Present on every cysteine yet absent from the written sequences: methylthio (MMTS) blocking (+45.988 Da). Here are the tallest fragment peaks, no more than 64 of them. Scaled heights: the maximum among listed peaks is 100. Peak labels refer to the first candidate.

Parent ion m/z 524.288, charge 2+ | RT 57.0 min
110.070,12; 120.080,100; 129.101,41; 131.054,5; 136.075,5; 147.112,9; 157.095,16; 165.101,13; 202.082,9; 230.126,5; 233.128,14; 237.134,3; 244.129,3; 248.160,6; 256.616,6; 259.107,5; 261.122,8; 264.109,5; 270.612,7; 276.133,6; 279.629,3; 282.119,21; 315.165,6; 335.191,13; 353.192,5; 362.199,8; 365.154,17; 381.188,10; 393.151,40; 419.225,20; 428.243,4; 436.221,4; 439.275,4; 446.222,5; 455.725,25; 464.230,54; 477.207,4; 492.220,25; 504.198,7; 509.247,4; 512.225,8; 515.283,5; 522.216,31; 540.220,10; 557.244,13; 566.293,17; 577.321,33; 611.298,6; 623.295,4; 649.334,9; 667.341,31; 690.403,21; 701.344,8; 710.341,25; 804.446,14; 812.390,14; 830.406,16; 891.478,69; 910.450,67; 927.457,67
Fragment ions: 147.11 y1+ | 248.16 y2+ | 335.19 y3+ | 464.23 y4+ | 577.32 y5+ | 690.40 y6+ | 804.45 y7+ | 891.48 y8+ | 157.10 b2+ | 244.13 b3+ | 446.22 y4-H2O+ | 129.10 a2+ | 515.28 parent-H2O++ | 315.17 int. SNL
Ranking:
#1 GVSNLIESTK [near certain, 99%]
PTMs: none | Formula: C44H78N12O17 | Monoisotopic mass: 1046.5608 Da | Share of listed intensity explained: 29% | Bond coverage: 8 of 9 | Residues whose order the peaks leave open: G1-V2

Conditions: Proteolysis was carried out with trypsin. Data acquired on LTQ Orbitrap Elite.